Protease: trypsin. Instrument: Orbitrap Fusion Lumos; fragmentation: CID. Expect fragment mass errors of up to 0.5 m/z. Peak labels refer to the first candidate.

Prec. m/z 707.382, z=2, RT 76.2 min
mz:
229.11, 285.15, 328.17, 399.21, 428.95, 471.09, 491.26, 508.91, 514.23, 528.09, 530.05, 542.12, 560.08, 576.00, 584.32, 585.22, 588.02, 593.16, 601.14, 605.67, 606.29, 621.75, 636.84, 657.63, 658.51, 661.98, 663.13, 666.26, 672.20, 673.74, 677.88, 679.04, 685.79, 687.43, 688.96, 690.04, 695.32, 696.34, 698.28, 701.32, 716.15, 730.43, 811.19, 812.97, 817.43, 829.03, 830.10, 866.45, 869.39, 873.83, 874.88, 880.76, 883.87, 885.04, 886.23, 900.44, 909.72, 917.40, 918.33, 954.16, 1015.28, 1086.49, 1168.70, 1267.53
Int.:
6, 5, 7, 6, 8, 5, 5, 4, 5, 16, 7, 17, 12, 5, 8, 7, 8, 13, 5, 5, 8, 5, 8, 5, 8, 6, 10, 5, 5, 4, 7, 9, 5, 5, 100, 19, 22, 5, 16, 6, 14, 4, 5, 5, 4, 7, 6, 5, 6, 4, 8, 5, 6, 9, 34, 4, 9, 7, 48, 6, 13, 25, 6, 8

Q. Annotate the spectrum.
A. b3 at 328.17; b5 at 528.09; y5 at 530.05; y12-H2O^2 or y6-NH3 at 584.32; y12^2 at 593.16; y6 at 601.14; y7 at 716.15; y8-H2O at 811.19; y9-NH3 at 869.39; y9 at 886.23; y10 at 1015.28; y11 at 1086.49; b13 at 1267.53

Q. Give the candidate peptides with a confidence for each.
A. DIVAEGLDANGLVK
Chance of being right: 99%

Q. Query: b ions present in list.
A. b3, b5 and b13.

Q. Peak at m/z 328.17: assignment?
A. At m/z 328.17 the ion is b3, which denotes the first 3 residues (DIV), charge 1+.

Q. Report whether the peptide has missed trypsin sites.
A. Zero.

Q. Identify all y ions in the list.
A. y5, y6, y7, y9, y10, y11 and y12.